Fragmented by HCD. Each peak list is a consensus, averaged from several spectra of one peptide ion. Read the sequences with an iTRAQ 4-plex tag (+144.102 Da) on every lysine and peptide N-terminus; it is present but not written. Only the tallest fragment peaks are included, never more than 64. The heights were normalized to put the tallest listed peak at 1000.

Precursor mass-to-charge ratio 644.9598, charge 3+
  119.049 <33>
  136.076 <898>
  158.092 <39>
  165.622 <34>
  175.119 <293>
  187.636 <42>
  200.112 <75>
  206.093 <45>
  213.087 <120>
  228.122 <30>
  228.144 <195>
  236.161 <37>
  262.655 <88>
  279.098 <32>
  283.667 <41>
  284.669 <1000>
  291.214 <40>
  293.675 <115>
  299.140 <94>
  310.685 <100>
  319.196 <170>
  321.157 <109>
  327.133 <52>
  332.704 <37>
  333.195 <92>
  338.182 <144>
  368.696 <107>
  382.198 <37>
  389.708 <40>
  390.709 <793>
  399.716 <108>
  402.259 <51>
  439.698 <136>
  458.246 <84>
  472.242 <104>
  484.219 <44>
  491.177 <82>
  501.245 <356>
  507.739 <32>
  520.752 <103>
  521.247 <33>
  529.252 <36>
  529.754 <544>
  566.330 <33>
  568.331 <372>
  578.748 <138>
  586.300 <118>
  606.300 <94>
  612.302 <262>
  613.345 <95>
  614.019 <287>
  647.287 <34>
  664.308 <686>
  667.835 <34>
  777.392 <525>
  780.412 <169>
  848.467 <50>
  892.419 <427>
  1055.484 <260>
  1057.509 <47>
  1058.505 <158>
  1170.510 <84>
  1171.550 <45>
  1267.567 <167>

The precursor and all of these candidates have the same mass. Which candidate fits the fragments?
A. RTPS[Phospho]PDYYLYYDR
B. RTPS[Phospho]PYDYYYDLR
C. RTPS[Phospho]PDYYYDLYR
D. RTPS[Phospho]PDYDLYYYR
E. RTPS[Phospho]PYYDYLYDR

Pick D, RTPS[Phospho]PDYDLYYYR. Matched b and y ions per candidate: 9 for A, 7 for B, 10 for C, 12 for D and 5 for E.

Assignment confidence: 99%
Peak assignments:
ion	m/z
Imm-Y	136.076
y1-NH3	158.092
y1	175.119
internal-PD	213.087
internal-DY	279.098
b4-H3PO4 2+	284.669
internal-YY-CO	299.140
y2-NH3	321.157
internal-YY	327.133
b5-H3PO4 2+	333.195
y2	338.182
b6-H3PO4 2+	390.709
b2	402.259
b6 2+	439.698
b7-H3PO4 2+	472.242
y3-NH3	484.219
internal-PDYD	491.177
y3	501.245
b8-H3PO4 2+	529.754
b4-H3PO4	568.331
b8 2+	578.748
b9-H3PO4 2+	586.300
precursor-H3PO4 3+	612.302
y4-NH3	647.287
y4	664.308
b10-H3PO4 2+	667.835
y5	777.392
b6-H3PO4	780.412
y6	892.419
y7	1055.484
b8-H3PO4	1058.505
y8	1170.510
y9	1267.567